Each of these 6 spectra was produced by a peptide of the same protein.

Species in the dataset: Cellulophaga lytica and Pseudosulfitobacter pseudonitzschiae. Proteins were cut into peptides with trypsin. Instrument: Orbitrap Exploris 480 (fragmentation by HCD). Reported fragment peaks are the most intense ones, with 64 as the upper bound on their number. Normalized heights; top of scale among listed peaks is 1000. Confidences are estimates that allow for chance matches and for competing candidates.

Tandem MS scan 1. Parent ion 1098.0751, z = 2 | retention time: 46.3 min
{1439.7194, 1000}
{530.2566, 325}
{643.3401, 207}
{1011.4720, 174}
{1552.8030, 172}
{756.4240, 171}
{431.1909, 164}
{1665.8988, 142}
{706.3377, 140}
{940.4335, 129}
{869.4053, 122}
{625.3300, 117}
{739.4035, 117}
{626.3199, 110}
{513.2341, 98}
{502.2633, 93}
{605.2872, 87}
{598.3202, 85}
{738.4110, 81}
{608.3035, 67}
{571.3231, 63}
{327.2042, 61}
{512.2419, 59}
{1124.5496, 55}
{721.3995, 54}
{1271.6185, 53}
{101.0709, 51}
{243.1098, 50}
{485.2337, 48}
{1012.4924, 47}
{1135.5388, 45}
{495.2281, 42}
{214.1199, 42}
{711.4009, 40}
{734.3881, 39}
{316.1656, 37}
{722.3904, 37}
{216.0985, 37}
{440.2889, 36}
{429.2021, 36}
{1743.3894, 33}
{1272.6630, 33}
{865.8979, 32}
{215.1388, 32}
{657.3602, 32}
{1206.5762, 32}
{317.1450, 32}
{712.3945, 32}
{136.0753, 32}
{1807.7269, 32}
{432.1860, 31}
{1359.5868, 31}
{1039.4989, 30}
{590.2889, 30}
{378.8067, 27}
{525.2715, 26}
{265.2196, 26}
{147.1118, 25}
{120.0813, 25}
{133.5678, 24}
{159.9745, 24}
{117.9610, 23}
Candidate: TSQNVLLPAFIAAYTGQDASK [0.99]
Marked peaks: 147.1118 is y1, 605.2872 is y6, 706.3377 is y7, 869.4053 is y8, 940.4335 is y9, 1011.4720 is y10, 1124.5496 is y11, 1271.6185 is y12, 1439.7194 is y14, 1552.8030 is y15, 1665.8988 is y16, 317.1450 is b3, 431.1909 is b4, 530.2566 is b5, 643.3401 is b6, 756.4240 is b7, 512.2419 is b5-H2O, 513.2341 is b5-NH3, 625.3300 is b6-H2O, 626.3199 is b6-NH3, 738.4110 is b7-H2O, 739.4035 is b7-NH3, 502.2633 is a5, 214.1199 is internal-NV, 216.0985 is internal-SQ, 243.1098 is internal-QN, 316.1656 is internal-PAF, 327.2042 is internal-NVL, 440.2889 is internal-NVLL, 571.3231 is internal-PAFIAA, 101.0709 is immonium Q, 120.0813 is immonium F, 136.0753 is immonium Y

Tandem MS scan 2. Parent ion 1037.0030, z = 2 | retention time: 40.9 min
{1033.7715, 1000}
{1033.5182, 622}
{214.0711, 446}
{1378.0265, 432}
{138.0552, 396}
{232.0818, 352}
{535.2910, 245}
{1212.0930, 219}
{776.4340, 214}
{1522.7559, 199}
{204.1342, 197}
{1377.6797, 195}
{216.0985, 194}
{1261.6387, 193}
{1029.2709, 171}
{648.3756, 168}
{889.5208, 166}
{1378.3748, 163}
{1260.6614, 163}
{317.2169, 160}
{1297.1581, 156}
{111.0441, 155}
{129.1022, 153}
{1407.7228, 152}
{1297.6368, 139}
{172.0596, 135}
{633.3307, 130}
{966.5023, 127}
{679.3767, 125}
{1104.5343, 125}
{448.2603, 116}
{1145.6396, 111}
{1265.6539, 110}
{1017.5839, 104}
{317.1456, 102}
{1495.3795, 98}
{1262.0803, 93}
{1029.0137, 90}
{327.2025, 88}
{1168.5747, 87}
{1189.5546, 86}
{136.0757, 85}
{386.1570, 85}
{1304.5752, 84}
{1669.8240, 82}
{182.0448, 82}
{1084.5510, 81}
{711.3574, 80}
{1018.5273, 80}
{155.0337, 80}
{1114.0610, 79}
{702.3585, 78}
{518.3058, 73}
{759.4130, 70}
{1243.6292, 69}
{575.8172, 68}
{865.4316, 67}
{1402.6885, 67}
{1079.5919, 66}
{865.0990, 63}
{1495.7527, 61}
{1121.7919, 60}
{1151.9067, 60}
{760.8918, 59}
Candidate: TNTSFDFDQQIQLSMLGK [0.99]
Marked peaks: 204.1342 is y2, 317.2169 is y3, 448.2603 is y4, 535.2910 is y5, 648.3756 is y6, 776.4340 is y7, 889.5208 is y8, 1017.5839 is y9, 1145.6396 is y10, 1260.6614 is y11, 1407.7228 is y12, 1522.7559 is y13, 1669.8240 is y14, 216.0985 is b2, 317.1456 is b3, 129.1022 is y1-H2O, 759.4130 is y7-NH3, 1243.6292 is y11-NH3

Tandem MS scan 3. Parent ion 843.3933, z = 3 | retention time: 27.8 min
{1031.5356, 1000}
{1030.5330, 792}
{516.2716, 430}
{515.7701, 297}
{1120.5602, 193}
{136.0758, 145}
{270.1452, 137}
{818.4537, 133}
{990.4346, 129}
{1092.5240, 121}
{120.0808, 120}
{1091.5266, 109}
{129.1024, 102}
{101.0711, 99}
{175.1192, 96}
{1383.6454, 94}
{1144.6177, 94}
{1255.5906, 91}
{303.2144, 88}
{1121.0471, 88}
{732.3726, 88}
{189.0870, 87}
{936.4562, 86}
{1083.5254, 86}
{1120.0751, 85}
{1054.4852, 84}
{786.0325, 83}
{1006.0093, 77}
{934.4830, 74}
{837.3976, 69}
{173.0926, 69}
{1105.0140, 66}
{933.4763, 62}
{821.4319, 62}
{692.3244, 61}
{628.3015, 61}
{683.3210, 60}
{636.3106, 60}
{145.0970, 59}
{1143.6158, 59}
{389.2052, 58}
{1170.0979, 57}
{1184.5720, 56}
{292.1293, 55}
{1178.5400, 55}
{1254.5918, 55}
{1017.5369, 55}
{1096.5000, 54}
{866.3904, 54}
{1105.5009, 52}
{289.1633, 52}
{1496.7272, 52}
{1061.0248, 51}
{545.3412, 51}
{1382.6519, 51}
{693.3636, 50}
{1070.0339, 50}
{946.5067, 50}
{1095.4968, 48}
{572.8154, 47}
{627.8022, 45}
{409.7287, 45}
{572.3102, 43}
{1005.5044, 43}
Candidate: TAFTKSDEFESTTFDQFKENR [0.99]
Marked peaks: 175.1192 is y1, 289.1633 is y2, 693.3636 is y5, 821.4319 is y6, 936.4562 is y7, 1083.5254 is y8, 1184.5720 is y9, 990.4346 is y16++, 1054.4852 is y17++, 1105.0140 is y18++, 1178.5400 is y19++, 786.0325 is y19+++, 173.0926 is b2, 1096.5000 is y18-NH3++, 145.0970 is a2, 837.3976 is precursor-H2O+++, 101.0711 is immonium Q, 120.0808 is immonium F
Apparently also in the isolation window: STVTQTEKSEYQIPDSWIEKR (3+), giving 189.0870 is b2, 303.2144 is y2, 389.2052 is b4, 545.3412 is y4, 818.4537 is y6, 933.4763 is y7, 1030.5330 is y8, 1091.5266 is b10, 1143.6158 is y9, 1254.5918 is b11, 1382.6519 is b12

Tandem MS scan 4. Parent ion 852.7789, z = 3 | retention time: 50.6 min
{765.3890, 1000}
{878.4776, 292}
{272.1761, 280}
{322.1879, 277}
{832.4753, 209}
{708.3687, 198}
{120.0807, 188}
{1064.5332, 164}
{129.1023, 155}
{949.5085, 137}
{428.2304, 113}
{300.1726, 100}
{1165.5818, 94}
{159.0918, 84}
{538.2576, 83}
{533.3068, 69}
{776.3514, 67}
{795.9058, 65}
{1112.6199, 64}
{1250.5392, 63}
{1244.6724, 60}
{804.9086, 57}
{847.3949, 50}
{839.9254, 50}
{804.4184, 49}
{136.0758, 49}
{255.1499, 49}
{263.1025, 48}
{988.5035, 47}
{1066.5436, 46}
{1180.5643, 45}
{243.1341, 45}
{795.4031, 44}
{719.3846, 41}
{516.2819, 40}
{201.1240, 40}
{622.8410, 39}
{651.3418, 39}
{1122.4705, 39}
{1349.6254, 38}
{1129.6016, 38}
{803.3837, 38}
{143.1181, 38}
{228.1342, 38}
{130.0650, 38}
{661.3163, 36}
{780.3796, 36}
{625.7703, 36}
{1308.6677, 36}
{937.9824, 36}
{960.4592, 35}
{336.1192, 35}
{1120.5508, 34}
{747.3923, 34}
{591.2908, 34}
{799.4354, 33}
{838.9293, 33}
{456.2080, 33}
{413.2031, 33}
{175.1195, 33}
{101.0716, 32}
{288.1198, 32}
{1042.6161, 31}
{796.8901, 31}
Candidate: WIQYKIPLSDFTDAIGGITDFR [0.99]
Marked peaks: 175.1195 is y1, 322.1879 is y2, 538.2576 is y4, 651.3418 is y5, 708.3687 is y6, 765.3890 is y7, 878.4776 is y8, 949.5085 is y9, 1064.5332 is y10, 1165.5818 is y11, 300.1726 is b2, 428.2304 is b3, 591.2908 is b4, 719.3846 is b5, 832.4753 is b6, 1042.6161 is b8, 1244.6724 is b10, 622.8410 is b10++, 804.4184 is b13++, 839.9254 is b14++, 747.3923 is y7-H2O, 1120.5508 is y20-NH3++, 1112.6199 is b9-NH3, 795.4031 is b13-H2O++, 795.9058 is b13-NH3++, 272.1761 is a2, 201.1240 is internal-LS, 228.1342 is internal-IGG, 263.1025 is internal-DF, 288.1198 is internal-TDA, 413.2031 is internal-PLSD, 533.3068 is internal-IQYK, 661.3163 is internal-PLSDFT, 101.0716 is immonium Q, 120.0807 is immonium F, 136.0758 is immonium Y, 159.0918 is immonium W

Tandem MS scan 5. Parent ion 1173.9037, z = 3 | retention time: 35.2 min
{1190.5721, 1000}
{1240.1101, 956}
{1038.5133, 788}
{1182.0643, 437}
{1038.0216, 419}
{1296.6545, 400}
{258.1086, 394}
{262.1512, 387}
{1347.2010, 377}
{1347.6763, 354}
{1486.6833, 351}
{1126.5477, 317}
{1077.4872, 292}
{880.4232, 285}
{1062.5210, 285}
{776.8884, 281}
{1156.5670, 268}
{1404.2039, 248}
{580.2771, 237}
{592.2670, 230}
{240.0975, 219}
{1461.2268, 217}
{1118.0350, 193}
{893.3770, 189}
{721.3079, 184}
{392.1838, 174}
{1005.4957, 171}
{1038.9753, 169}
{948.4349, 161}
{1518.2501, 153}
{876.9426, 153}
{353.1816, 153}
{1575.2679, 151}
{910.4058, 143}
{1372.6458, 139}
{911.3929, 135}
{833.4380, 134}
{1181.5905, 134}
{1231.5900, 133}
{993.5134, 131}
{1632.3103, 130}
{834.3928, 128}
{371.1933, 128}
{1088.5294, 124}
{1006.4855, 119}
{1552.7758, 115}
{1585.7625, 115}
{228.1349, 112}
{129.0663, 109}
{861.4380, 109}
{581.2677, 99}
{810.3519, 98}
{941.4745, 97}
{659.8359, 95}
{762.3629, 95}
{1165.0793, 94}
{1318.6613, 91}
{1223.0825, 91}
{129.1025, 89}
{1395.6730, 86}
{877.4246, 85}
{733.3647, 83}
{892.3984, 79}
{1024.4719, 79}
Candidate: EQLNNNNTIVQQNEQSLSFKIENLESQDSR [0.99]
Marked peaks: 262.1512 is y2, 592.2670 is y5, 721.3079 is y6, 834.3928 is y7, 948.4349 is y8, 1077.4872 is y9, 1190.5721 is y10, 1318.6613 is y11, 659.8359 is y11++, 733.3647 is y12++, 1552.7758 is y13, 776.8884 is y13++, 833.4380 is y14++, 876.9426 is y15++, 1005.4957 is y17++, 1062.5210 is y18++, 1126.5477 is y19++, 1240.1101 is y21++, 1296.6545 is y22++, 1404.2039 is y24++, 1461.2268 is y25++, 1518.2501 is y26++, 1575.2679 is y27++, 258.1086 is b2, 371.1933 is b3, 1118.0350 is y19-NH3++, 1181.5905 is y20-H2O++, 1182.0643 is y20-NH3++, 1231.5900 is y21-NH3++, 1395.6730 is y24-NH3++, 240.0975 is b2-H2O, 353.1816 is b3-H2O, 581.2677 is b5-H2O, 810.3519 is b7-NH3, 910.4058 is b8-H2O, 911.3929 is b8-NH3, 1024.4719 is b9-NH3, 1156.5670 is b20-H2O++, 228.1349 is internal-LN

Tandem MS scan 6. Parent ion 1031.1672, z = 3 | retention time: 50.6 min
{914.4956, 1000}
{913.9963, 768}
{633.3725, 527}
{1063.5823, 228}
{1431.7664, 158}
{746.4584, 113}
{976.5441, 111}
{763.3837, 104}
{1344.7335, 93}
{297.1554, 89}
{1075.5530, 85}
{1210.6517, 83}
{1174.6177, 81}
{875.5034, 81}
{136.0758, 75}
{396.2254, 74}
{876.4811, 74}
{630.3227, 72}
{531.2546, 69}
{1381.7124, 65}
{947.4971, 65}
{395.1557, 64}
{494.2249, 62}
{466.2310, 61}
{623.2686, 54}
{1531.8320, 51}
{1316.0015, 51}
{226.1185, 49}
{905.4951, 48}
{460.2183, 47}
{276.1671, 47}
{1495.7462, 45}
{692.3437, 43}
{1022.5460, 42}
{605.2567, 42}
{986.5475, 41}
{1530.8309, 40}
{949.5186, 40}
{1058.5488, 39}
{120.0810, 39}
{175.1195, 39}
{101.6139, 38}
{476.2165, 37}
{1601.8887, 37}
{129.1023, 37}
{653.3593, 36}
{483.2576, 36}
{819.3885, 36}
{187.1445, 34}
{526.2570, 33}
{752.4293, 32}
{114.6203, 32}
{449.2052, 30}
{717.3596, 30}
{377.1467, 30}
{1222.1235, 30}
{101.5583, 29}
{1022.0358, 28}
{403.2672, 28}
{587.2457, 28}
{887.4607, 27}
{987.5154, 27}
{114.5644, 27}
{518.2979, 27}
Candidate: SSYGVEPVNNTMFGLNGNFSTEIPFLTR [0.99]
Marked peaks: 175.1195 is y1, 276.1671 is y2, 633.3725 is y5, 746.4584 is y6, 875.5034 is y7, 976.5441 is y8, 1063.5823 is y9, 1210.6517 is y10, 1381.7124 is y12, 1495.7462 is y13, 395.1557 is b4, 494.2249 is b5, 623.2686 is b6, 819.3885 is b8, 377.1467 is b4-H2O, 476.2165 is b5-H2O, 605.2567 is b6-H2O, 466.2310 is a5, 449.2052 is internal-YGVE, 120.0810 is immonium F, 136.0758 is immonium Y

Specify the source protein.
Gliding motility protein SprA N-terminal domain-containing protein (Celly_1877, F0RCK3, Cellulophaga lytica).